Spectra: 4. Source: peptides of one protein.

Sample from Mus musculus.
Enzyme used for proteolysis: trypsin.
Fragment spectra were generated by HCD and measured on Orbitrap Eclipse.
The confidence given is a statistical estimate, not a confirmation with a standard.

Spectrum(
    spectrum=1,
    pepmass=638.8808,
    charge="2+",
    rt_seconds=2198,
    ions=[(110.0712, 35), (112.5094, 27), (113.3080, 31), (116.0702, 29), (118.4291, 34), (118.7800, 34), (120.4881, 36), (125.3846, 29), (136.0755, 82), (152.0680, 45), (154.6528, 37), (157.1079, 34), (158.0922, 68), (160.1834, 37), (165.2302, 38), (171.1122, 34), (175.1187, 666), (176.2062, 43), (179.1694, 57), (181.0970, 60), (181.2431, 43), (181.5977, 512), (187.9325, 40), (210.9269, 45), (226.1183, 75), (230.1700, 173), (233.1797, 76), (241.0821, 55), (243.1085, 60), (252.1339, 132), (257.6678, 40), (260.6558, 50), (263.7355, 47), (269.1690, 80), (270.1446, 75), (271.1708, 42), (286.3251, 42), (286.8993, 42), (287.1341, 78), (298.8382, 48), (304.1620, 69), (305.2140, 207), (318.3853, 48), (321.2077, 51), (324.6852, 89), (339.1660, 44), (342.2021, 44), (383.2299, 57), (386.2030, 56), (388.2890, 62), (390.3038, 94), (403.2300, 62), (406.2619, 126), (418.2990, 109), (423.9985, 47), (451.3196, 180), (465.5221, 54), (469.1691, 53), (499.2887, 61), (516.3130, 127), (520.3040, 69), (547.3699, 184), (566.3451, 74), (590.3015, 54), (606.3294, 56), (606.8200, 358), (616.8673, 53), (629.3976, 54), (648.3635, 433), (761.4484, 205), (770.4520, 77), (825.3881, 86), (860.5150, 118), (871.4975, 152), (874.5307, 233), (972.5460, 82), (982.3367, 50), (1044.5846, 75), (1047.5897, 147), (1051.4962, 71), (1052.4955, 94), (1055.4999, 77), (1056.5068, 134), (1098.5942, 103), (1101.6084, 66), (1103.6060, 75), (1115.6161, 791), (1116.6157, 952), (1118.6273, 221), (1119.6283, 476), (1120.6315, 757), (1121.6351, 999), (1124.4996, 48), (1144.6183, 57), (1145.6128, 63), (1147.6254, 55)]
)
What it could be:
  [+304.2071]-TNQILVER 0.99
Annotation:
| m/z | ion |
|---|---|
| 157.1079 | y1-H2O |
| 158.0922 | y1-NH3 |
| 175.1187 | y1 |
| 287.1341 | y2-NH3 |
| 304.1620 | y2 |
| 305.2140 | intact tag |
| 386.2030 | y3-NH3 |
| 403.2300 | y3 |
| 406.2619 | b1 |
| 499.2887 | y4-NH3 |
| 516.3130 | y4 |
| 520.3040 | b2 |
| 629.3976 | y5 |
| 648.3635 | b3 |
| 761.4484 | b4 |
| 871.4975 | y7 |
| 874.5307 | b5 |

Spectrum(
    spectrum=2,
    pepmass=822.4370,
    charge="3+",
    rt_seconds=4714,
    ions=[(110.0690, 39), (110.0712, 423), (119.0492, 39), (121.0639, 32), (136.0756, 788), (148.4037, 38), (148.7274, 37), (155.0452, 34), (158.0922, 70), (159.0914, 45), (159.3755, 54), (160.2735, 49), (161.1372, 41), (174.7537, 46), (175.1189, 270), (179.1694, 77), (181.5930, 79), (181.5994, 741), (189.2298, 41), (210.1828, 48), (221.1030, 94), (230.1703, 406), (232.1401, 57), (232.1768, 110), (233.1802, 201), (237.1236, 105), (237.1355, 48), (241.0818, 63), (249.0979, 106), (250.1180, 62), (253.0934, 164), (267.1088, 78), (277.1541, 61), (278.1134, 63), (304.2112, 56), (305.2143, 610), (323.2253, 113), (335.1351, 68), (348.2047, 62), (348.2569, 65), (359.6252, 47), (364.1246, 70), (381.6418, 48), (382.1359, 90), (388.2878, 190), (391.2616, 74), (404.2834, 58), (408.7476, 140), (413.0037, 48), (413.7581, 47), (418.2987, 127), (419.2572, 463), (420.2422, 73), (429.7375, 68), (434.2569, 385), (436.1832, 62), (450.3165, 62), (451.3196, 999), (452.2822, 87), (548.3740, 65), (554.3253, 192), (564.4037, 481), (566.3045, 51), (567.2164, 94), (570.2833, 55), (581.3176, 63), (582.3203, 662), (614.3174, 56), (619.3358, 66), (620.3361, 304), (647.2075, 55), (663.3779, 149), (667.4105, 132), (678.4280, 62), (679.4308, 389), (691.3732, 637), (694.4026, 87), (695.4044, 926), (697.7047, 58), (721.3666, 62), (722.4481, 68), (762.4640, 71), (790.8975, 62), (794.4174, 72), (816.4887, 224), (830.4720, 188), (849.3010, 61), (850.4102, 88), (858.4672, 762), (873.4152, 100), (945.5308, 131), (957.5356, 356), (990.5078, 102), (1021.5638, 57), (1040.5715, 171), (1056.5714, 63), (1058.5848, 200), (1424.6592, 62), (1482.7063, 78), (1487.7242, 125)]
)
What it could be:
  [+304.2071]-NYLYVTYNGQEHDIK[+304.2071] 0.99
Annotation:
| m/z | ion |
|---|---|
| 110.0712 | imm. H |
| 136.0756 | imm. Y |
| 249.0979 | int(EH-H2O) |
| 250.1180 | int(YN-CO) |
| 253.0934 | int(HD) |
| 267.1088 | int(EH) |
| 277.1541 | int(YL) |
| 278.1134 | int(YN) |
| 305.2143 | intact tag |
| 335.1351 | int(YNG) |
| 364.1246 | int(EHD-H2O) |
| 382.1359 | int(EHD) |
| 391.2616 | a1 |
| 408.7476 | y4²⁺ |
| 419.2572 | b1 |
| 436.1832 | int(TYNG) |
| 451.3196 | y1 |
| 554.3253 | a2 |
| 564.4037 | y2 |
| 582.3203 | b2 |
| 614.3174 | y8-NH3²⁺ |
| 667.4105 | a3 |
| 679.4308 | y3 |
| 695.4044 | b3 |
| 816.4887 | y4 |
| 830.4720 | a4 |
| 858.4672 | b4 |
| 945.5308 | y5 |
| 957.5356 | b5 |
| 1040.5715 | b6-H2O |
| 1056.5714 | y6-NH3 |
| 1058.5848 | b6 |

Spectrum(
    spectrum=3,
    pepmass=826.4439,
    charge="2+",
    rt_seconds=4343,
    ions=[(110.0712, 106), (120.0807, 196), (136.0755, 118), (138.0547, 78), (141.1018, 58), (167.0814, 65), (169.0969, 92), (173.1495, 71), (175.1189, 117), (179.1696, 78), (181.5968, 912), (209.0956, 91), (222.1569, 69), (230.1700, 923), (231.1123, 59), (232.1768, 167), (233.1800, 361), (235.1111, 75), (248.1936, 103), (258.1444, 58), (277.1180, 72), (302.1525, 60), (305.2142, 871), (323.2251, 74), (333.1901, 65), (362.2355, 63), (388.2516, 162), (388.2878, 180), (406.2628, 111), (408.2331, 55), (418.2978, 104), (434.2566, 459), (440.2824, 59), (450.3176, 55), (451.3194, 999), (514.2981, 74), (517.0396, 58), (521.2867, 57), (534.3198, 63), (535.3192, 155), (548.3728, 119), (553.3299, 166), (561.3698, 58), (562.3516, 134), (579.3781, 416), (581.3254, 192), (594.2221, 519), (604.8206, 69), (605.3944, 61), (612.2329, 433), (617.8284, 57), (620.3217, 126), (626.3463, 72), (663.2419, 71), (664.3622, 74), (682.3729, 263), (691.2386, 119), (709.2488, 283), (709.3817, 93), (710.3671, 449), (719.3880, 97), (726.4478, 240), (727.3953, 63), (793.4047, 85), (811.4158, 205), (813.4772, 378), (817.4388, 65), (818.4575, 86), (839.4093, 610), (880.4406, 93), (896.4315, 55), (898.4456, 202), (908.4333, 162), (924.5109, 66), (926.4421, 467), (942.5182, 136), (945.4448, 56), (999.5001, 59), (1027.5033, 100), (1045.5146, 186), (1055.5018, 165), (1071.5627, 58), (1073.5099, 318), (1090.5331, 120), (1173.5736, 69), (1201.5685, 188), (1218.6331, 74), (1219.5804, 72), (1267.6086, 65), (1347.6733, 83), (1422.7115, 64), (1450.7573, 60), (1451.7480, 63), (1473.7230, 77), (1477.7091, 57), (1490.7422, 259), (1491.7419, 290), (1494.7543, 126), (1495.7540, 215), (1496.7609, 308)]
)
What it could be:
  [+304.2071]-T[+27.9949]FEESFQK[+304.2071] 0.90
Annotation:
| m/z | ion |
|---|---|
| 120.0807 | imm. F |
| 305.2142 | intact tag |
| 406.2628 | a1 |
| 434.2566 | b1 |
| 451.3194 | y1 |
| 553.3299 | a2 |
| 561.3698 | y2-H2O |
| 562.3516 | y2-NH3 |
| 579.3781 | y2 |
| 581.3254 | b2 |
| 682.3729 | a3 |
| 710.3671 | b3 |
| 726.4478 | y3 |
| 811.4158 | a4 |
| 813.4772 | y4 |
| 817.4388 | prec-H2O²⁺ |
| 839.4093 | b4 |
| 898.4456 | a5 |
| 908.4333 | b5-H2O |
| 924.5109 | y5-H2O |
| 926.4421 | b5 |
| 942.5182 | y5 |
| 1045.5146 | a6 |
| 1055.5018 | b6-H2O |
| 1071.5627 | y6 |
| 1073.5099 | b6 |
| 1173.5736 | a7 |
| 1201.5685 | b7 |
| 1218.6331 | y7 |

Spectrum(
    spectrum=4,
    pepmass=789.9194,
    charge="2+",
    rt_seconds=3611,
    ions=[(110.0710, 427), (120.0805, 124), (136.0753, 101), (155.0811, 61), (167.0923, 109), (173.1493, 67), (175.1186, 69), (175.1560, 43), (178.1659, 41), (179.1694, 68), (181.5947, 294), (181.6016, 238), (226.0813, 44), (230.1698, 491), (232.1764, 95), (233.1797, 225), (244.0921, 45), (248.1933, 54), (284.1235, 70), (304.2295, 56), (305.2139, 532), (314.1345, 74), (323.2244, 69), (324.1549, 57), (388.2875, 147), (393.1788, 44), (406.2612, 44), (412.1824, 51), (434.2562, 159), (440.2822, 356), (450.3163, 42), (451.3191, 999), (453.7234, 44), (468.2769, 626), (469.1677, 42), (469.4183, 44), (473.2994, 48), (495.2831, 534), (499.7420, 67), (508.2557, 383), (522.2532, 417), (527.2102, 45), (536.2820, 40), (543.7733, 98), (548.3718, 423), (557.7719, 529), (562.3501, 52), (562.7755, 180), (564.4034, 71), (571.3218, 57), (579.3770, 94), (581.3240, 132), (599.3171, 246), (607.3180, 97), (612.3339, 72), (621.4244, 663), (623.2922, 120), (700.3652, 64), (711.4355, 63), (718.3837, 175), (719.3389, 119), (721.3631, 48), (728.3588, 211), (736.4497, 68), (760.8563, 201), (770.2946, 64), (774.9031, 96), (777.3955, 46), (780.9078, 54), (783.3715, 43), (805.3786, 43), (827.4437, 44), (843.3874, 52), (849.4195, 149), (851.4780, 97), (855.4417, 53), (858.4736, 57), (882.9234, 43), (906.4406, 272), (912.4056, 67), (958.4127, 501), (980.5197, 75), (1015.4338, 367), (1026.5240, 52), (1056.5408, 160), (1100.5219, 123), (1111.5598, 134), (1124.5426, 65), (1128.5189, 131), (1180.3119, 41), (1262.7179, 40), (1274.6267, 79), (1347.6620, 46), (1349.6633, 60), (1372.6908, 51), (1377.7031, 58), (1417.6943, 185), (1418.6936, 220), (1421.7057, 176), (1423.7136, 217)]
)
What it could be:
  [+304.2071]-YMES[+27.9949]DGIK[+304.2071] 0.90
Annotation:
| m/z | ion |
|---|---|
| 136.0753 | imm. Y |
| 305.2139 | intact tag |
| 440.2822 | a1 |
| 451.3191 | y1 |
| 468.2769 | b1 |
| 564.4034 | y2 |
| 571.3218 | a2 |
| 599.3171 | b2 |
| 621.4244 | y3 |
| 700.3652 | a3 |
| 728.3588 | b3 |
| 736.4497 | y4 |
| 780.9078 | prec-H2O²⁺ |
| 843.3874 | b4 |
| 851.4780 | y5 |
| 958.4127 | b5 |
| 980.5197 | y6 |
| 1015.4338 | b6 |
| 1100.5219 | a7 |
| 1111.5598 | y7 |
| 1128.5189 | b7 |

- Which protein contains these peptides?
  Carbamoyl-phosphate synthase [ammonia], mitochondrial (Cps1, Q8C196).

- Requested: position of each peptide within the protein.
  YMESDGIK (120-127), TNQILVER (617-624), TFEESFQK (804-811), NYLYVTYNGQEHDIK (956-970).

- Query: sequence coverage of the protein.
  They account for 39 of the protein's 1500 residues (3%).